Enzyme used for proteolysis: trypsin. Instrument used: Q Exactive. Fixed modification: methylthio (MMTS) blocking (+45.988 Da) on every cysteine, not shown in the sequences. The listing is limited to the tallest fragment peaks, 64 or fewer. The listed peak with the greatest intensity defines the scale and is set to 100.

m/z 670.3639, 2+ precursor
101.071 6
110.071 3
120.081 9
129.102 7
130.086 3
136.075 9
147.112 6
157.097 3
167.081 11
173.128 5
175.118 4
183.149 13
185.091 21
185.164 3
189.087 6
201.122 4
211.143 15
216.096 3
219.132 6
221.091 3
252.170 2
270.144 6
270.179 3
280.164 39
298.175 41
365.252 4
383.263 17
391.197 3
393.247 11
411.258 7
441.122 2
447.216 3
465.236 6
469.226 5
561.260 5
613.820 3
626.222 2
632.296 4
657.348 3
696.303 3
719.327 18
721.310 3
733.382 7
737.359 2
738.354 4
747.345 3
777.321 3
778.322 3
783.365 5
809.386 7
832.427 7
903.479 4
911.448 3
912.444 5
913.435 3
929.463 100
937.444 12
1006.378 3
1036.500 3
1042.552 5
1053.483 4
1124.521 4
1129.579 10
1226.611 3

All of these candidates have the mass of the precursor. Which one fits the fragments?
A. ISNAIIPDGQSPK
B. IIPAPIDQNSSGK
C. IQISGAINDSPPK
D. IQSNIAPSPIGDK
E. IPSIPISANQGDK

Which one? E, IPSIPISANQGDK.

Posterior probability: 0.99
Explained peaks: 929.46 -> y9; 298.18 -> b3; 280.16 -> b3-H2O; 185.09 -> PS internal; 719.33 -> y7; 383.26 -> a4; 211.14 -> b2; 183.15 -> a2; 167.08 -> PS-H2O internal; 393.25 -> b4-H2O; 1129.58 -> y11; 129.10 -> y1-H2O; 411.26 -> b4; 465.24 -> y9^2; 101.07 -> imm. Q; 147.11 -> y1; 912.44 -> y9-NH3; 1042.55 -> y10; 561.26 -> y5; 173.13 -> SI-CO internal; 632.30 -> y6; 201.12 -> SI internal; 911.45 -> y9-H2O; 157.10 -> PS-CO internal; 447.22 -> y4; 613.82 -> y12^2; 270.18 -> a3; 130.09 -> y1-NH3